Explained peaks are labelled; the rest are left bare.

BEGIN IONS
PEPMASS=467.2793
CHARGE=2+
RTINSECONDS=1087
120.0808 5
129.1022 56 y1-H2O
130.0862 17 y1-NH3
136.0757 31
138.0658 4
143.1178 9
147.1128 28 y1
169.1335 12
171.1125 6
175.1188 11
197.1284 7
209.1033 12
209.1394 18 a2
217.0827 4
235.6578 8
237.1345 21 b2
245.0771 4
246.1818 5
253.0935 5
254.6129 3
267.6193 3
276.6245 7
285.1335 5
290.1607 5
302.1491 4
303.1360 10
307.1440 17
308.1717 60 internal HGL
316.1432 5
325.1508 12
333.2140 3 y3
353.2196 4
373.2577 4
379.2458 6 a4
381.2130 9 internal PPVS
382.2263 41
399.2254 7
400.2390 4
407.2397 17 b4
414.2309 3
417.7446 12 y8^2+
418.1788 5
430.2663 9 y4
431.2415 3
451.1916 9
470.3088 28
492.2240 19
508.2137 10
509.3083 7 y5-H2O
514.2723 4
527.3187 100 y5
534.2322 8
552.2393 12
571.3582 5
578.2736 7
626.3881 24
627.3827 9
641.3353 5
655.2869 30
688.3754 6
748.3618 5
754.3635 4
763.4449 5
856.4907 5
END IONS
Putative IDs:
  VHGLPPVSK (very likely)
Chemical formula: C43H72N12O11
Theoretical neutral mass: 932.5444 Da
Explained intensity: 44%
Bonds covered: 6 of 8
Taxon: Dicentrarchus labrax
Order taken from the database: G3-L4, V7-S8
Probably mixed in: KFHKGEVTPVVR, charge 3, m/z 466.27; its peaks: 175.1188: y1 | 373.2577: y3 | 470.3088: y4 | 571.3582: y5 | 856.4907: y8

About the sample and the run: Sample species: Dicentrarchus labrax. Conditions of this sample: material: blood serum. Cleavage enzyme: trypsin. Data were collected on Orbitrap Exploris 480.